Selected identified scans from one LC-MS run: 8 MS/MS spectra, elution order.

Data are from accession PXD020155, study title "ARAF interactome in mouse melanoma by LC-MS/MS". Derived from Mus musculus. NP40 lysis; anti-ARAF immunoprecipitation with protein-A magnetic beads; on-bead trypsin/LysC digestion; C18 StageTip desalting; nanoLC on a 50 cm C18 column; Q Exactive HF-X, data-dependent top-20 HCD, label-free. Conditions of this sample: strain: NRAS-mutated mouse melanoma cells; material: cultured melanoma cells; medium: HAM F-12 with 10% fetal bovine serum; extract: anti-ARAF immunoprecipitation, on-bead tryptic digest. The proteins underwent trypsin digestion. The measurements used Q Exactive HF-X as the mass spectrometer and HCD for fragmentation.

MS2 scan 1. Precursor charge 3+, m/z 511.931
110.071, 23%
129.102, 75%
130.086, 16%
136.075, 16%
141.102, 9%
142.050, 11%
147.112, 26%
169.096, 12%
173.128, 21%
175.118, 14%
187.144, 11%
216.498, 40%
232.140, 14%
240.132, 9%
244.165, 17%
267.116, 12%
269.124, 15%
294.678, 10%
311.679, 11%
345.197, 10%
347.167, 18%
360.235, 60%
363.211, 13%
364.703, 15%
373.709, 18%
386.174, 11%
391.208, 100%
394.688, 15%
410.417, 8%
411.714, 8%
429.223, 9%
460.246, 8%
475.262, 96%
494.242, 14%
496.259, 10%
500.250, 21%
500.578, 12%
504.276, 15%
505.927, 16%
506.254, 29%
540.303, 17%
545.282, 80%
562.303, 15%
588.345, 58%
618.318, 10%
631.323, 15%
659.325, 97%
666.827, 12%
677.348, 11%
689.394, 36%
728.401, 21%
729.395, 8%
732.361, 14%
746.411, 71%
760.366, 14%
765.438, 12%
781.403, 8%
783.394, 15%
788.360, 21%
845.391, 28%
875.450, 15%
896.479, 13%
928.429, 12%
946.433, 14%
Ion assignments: 147.112 y1 +K, 360.235 y3 +GR, 475.262 y4 +D, 588.345 y5 +I, 294.678 y5++, 689.394 y6 +T, 345.197 y6++, 746.411 y7 +G, 373.709 y7++, 875.450 y8 +E, 391.208 b3 +RAY, 545.282 b5 +PG, 659.325 b6 +N, 788.360 b7 +E, 394.688 b7++, 845.391 b8 +G, 946.433 b9 +T, 129.102 y1-H2O, 130.086 y1-NH3, 728.401 y7-H2O, 729.395 y7-NH3, 364.703 y7-H2O++, 429.223 y8-H2O++, 386.174 b7-NH3++, 928.429 b9-H2O, 363.211 a3, 505.927 parent-H2O+++, 506.254 parent-NH3+++, 269.124 PGN internal, 136.075 imm Y
Rank 1: RAYPGNEGTIDGRK - 99%
Elemental formula: C64H104N22O22 | Bond coverage: 9 of 13

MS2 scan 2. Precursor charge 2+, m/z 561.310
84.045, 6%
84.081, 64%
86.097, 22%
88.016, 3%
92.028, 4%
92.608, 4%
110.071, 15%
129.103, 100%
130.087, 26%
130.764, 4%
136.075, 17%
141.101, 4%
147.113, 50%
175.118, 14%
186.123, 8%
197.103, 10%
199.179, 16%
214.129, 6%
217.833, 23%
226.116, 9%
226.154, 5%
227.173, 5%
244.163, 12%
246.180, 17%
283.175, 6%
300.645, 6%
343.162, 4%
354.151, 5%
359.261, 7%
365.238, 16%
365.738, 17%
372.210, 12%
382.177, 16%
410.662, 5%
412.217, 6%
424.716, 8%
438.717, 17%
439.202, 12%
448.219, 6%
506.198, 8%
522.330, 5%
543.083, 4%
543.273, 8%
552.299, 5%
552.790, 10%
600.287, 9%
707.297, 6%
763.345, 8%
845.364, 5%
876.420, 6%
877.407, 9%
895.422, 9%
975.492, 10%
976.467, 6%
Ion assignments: 147.113 y1 +K, 246.180 y2 +V, 359.261 y3 +L, 522.330 y4 +Y, 186.123 b2 +KG, 600.287 b5 +NYH, 300.645 b5++, 763.345 b6 +Y, 382.177 b6++, 876.420 b7 +L, 438.717 b7++, 975.492 b8 +V, 129.103 y1-H2O, 130.087 y1-NH3, 976.467 y8-NH3, 552.299 parent-H2O++, 552.790 parent-NH3++, 84.081 imm K-NH3, 86.097 imm L/I, 110.071 imm H, 136.075 imm Y
Rank 1: KGNYHYLVK - 99%
Elemental formula: C53H80N14O13 | Bond coverage: 5 of 8 | Organism: Mus musculus

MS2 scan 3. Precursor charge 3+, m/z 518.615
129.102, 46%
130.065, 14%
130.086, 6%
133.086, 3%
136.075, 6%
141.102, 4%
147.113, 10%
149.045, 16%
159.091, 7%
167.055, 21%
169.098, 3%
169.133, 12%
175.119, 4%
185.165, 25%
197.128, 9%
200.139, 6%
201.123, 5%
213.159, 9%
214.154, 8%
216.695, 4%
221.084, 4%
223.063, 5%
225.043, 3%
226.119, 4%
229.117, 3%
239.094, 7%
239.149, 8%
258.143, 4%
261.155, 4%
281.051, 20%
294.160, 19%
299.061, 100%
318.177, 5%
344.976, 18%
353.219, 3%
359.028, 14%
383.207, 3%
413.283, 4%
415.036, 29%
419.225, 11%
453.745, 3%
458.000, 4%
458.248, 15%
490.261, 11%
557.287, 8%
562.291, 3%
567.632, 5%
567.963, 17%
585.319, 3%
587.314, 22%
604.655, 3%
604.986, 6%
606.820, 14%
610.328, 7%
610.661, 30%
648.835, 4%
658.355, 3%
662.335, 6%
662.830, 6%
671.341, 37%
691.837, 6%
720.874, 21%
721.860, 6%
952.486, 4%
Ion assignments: 147.113 y1 +K, 557.287 y10++, 606.820 y11++ +V, 671.341 y12++ +E, 720.874 y13++ +V, 213.159 b2 +IV, 129.102 y1-H2O, 130.086 y1-NH3, 258.143 y2-H2O, 662.335 y12-H2O++, 662.830 y12-NH3++, 185.165 a2
Rank 1: IVEVGPRDGLQNEK - 90%
Elemental formula: C66H112N20O23 | Bond coverage: 5 of 13

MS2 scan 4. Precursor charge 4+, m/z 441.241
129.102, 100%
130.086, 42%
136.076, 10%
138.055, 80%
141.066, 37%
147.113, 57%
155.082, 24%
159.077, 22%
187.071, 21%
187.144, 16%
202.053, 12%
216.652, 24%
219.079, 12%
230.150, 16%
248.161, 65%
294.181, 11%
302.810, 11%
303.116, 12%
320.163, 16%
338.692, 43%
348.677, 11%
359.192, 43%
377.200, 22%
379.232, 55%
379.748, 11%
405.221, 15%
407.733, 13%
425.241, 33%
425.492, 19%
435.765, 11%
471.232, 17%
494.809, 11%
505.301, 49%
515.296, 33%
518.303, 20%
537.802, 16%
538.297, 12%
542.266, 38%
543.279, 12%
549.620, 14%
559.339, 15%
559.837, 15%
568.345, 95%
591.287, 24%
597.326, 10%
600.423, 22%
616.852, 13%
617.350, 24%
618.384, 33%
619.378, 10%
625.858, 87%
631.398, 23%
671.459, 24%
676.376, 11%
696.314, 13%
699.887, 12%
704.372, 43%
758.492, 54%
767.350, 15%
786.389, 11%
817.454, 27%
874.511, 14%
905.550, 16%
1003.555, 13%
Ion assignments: 147.113 y1 +K, 600.423 y5, 671.459 y6 +A, 758.492 y7 +S, 379.748 y7++, 905.550 y8 +F, 515.296 y15+++, 219.079 b2 +AM(ox), 129.102 y1-H2O, 130.086 y1-NH3, 699.887 y13-NH3++, 155.082 b2-CH4SO, 425.241 parent-CH4SO++++, 425.492 parent-CH4SO++++ iso1
Rank 1: AM(ox)AGARDAPFSALRIAK - 90%
Elemental formula: C76H128N24O22S | Bond coverage: 6 of 16 | Organism: Mus musculus

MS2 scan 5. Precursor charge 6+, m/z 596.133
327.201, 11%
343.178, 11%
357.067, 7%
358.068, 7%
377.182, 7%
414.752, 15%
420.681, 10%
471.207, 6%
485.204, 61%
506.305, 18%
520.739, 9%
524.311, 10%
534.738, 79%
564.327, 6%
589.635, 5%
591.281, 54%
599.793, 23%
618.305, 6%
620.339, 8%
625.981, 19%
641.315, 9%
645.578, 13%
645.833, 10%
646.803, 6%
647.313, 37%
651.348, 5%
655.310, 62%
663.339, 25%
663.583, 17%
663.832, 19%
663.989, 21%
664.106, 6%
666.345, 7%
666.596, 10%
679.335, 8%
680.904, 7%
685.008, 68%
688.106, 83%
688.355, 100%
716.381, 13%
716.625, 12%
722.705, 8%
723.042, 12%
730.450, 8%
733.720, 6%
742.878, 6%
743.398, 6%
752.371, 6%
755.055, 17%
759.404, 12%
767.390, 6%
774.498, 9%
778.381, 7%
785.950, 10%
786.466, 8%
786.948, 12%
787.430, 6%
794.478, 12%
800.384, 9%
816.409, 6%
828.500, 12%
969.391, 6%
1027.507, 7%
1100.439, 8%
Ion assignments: 618.305 y17+++, 647.313 y18+++ +S, 685.008 y19+++ +L, 722.705 y20+++ +L, 755.055 y21+++ +P, 420.681 b7++, 969.391 b8 +E, 485.204 b8++, 534.738 b9++ +V, 591.281 b10++ +L, 655.310 b11++ +Q, 778.381 b21+++, 646.803 b11-NH3++, 723.042 y20+++ iso1
Rank 1: REDQSSHEVLQPLLSSSEGRPFRLGTGANM(ox)EK - 90%
Elemental formula: C149H243N47O53S | Bond coverage: 10 of 31 | Organism: Mus musculus

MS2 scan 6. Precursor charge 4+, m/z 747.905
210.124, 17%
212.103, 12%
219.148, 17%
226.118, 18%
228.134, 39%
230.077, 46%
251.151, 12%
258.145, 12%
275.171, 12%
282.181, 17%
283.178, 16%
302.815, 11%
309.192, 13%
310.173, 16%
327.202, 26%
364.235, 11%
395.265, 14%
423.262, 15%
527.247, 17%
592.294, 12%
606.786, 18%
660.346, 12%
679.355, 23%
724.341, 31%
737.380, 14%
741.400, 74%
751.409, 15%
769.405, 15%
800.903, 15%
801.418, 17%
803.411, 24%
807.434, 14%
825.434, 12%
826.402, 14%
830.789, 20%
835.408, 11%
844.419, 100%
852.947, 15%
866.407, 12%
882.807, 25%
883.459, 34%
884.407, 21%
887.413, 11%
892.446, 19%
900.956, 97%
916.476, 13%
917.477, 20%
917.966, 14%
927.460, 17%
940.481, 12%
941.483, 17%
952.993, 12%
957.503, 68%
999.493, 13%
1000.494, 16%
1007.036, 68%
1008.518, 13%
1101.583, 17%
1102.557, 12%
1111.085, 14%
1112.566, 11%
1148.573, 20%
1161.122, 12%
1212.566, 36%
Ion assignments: 751.409 y7, 940.481 y17++, 1111.085 y20++ +LEV, 830.789 y23+++ +AVV, 882.807 y25+++ +GV, 230.077 b2 +DN, 660.346 b19+++, 1102.557 y20-NH3++, 952.993 b18-NH3++
Rank 1: DNIGVAVVLEVHKELFGTGMKPIHAADK - 90%
Elemental formula: C134H218N36O39S | Bond coverage: 7 of 27 | Organism: Mus musculus

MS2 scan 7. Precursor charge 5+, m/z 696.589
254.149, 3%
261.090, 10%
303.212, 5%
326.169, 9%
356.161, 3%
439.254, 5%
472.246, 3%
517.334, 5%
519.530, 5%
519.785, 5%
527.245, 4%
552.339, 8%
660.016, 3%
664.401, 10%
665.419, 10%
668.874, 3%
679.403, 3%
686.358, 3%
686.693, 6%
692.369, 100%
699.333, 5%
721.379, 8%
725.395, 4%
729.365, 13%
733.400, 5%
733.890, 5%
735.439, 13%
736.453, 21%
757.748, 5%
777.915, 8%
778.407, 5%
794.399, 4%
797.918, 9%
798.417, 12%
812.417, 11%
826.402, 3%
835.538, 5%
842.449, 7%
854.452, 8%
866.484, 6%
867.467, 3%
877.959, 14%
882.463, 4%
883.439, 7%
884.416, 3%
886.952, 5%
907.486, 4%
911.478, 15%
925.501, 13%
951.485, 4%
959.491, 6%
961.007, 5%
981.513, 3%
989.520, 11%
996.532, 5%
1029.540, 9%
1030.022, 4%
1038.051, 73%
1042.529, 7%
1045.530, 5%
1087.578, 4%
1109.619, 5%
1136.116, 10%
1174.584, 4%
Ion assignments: 303.212 y2 +KR, 668.874 y10++, 733.400 y11++ +E, 797.918 y12++ +E, 854.452 y13++ +I, 911.478 y14++ +N, 961.007 y15++ +V, 989.520 y16++ +G, 660.016 y16+++, 1038.051 y17++ +P, 692.369 y17+++, 1087.578 y18++ +V, 725.395 y18+++, 1136.116 y19++ +P, 757.748 y19+++, 261.090 b2 +EM, 699.333 b6, 812.417 b7 +L, 925.501 b8 +L, 1109.619 b10 +LA, 1029.540 y17-NH3++, 356.161 b3-H2O, 794.399 b7-H2O, 907.486 b8-H2O, 254.149 VPG internal, 326.169 PLD internal, 439.254 IPLD internal, 552.339 PLDLL internal, 665.419 PLDLLL internal, 798.417 y12++ iso1
Rank 1: EMIPLDLLLAVPVPGVNIEEHLQLRQEEKR - 99%
Elemental formula: C155H260N42O46S | Bond coverage: 16 of 29 | Organism: Mus musculus

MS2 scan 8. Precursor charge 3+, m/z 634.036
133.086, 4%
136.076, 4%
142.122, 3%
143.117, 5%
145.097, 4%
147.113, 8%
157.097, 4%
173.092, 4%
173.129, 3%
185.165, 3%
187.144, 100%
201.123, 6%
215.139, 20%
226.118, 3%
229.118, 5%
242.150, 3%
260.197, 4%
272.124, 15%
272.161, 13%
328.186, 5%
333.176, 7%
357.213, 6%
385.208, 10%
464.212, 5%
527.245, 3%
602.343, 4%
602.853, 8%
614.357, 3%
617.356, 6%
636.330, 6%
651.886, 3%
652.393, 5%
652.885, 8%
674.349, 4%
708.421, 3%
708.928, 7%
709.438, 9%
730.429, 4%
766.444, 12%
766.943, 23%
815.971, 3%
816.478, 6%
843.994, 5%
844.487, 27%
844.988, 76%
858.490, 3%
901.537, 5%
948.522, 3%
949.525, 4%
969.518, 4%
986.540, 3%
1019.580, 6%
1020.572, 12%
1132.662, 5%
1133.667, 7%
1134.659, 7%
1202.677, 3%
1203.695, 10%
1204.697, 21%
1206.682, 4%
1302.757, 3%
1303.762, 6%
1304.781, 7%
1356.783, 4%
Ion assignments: 147.113 y1 +K, 333.176 y3 +GE, 464.212 y4 +M, 1202.677 y11, 215.139 b2 +TL, 272.161 b3 +G, 187.144 a2, 272.124 GVD internal, 328.186 VDL internal, 357.213 ALAT internal, 385.208 LGVD internal
Rank 1: TLGVDLVALATRIIMGEK - 90%
Elemental formula: C84H150N22O25S | Bond coverage: 6 of 17 | Organism: Mus musculus